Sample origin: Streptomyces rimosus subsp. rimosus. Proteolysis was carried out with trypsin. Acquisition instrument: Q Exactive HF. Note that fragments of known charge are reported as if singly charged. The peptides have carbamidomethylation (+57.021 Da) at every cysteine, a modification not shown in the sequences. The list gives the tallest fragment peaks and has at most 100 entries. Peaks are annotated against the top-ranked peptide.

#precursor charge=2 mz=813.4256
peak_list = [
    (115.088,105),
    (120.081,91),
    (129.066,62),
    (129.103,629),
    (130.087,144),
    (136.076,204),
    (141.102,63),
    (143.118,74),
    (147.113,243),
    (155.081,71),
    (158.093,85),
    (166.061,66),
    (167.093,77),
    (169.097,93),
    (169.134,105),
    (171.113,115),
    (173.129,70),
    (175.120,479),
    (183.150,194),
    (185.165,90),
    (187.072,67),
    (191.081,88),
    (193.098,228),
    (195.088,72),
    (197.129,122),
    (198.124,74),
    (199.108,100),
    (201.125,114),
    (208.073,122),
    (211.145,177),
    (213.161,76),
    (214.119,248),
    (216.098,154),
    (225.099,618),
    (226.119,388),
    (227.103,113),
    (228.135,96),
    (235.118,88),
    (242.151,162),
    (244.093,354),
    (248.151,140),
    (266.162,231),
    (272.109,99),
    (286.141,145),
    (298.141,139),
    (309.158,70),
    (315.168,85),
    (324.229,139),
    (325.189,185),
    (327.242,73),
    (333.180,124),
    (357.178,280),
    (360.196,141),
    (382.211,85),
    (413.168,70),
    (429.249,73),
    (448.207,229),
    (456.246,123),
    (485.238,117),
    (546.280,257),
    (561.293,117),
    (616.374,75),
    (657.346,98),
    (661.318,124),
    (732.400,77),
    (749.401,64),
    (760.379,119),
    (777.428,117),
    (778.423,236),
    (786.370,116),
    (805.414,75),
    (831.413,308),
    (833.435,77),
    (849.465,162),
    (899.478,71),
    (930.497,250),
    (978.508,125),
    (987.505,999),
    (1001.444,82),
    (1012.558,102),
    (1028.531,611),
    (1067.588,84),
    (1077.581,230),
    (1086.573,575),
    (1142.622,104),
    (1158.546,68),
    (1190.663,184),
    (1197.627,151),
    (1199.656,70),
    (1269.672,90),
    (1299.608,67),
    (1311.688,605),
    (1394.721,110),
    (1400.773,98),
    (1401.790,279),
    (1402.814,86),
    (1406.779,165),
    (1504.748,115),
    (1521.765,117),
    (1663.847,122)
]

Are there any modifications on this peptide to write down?
Negative.

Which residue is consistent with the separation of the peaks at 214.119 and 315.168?
Observed difference: 101.049. Matching residue: threonine (T). Residue mass: 101.048.

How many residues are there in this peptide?
Residue count: 15.

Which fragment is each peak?
158.093 (y1-17) | 175.120 (y1) | 214.119 (b2) | 228.135 (internal GVA) | 286.141 (internal AVD) | 298.141 (b3-17) | 315.168 (b3) | 325.189 (internal PQV) | 382.211 (internal PQVG) | 546.280 (y4) | 760.379 (y6) | 777.428 (b8-18) | 831.413 (y7) | 987.505 (y9) | 1086.573 (y10) | 1311.688 (y12) | 1394.721 (y13-18)

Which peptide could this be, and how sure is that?
VNTPQVGVAVDNAWR (confident)